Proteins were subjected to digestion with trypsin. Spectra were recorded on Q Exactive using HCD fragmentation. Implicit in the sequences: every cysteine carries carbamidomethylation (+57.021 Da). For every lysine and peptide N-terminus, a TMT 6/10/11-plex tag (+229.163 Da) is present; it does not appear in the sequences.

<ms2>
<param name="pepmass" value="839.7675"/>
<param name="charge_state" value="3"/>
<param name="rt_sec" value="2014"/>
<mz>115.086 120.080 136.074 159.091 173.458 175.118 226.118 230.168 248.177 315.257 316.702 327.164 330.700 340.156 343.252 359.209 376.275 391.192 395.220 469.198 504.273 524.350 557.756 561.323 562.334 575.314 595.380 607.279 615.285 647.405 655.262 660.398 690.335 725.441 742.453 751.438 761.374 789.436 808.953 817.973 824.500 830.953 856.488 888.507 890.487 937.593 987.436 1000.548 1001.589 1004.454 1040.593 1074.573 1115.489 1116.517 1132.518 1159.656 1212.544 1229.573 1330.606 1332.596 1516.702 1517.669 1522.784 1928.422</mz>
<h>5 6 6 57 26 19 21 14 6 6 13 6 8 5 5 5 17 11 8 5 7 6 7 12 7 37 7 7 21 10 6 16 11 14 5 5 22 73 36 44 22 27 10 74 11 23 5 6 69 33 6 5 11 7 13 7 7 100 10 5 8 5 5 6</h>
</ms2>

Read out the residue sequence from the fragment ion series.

The precursor ion (m/z 839.7675, charge 3+) has a neutral mass of 2516.281 Da.

y ions in order from the C-terminus, measured from water plus a proton (19.018):
y1 175.118: +156.100 = R
y3 391.192: +216.074 = possibly D + T, or E + S (order not shown)
y4 504.273: +113.081 = L/I
y5 575.314: +71.041 = A
y6 690.335: +115.021 = D
y7 761.374: +71.039 = A
y9 1004.454: +243.080 = possibly D + Q, or E + N (order not shown)
y10 1132.518: +128.064 = Q
y11 1229.573: +97.055 = P
y12 1330.606: +101.033 = T
y13 1516.702: +186.096 = W
Remainder from the last y ion to MH+: 1000.59 = residues not identified by this step

b series, read from the N-terminus, starting from a proton (1.007):
b1 343.252: +342.245 = L/I with the terminal +229.16
b3 561.323: +218.071 = possibly A + M(+15.99), or M + S (order not shown)
b4 660.398: +99.075 = V
b5 789.436: +129.038 = E
b6 888.507: +99.071 = V
b7 1001.589: +113.082 = L/I

The steps fix L<gap 218.071>VEVLWTPQ<gap 243.080>ADAL<gap 216.074>R, where a mass stands for residues that they leave open. Read L as L or I.

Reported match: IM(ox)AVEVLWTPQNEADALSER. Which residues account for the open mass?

M(ox)A accounts for the 218.071 gap (calc. 218.073).
NE accounts for the 243.080 gap (calc. 243.086).
SE accounts for the 216.074 gap (calc. 216.075).
The whole peptide comes to 2516.278 Da, against 2516.281 measured.

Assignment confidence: confident
Assignments: imm W 159.09, y1 175.12, int. PQ 226.12, cleaved tag 230.17, a1 315.26, int. TPQ 327.16, b1 343.25, y3 391.19, y4 504.27, y10-18(2+) 557.76, b3 561.32, y5 575.31, y11(2+) 615.29, int. PQNEAD 655.26, b4 660.40, y6 690.34, b5-64 725.44, y7 761.37, b5 789.44, b6-64 824.50, b6 888.51, b7-64 937.59, y9-17 987.44, b7 1001.59, y9 1004.45, y10-17 1115.49, y10 1132.52, y11-17 1212.54, y11 1229.57, y12 1330.61, y13 1516.70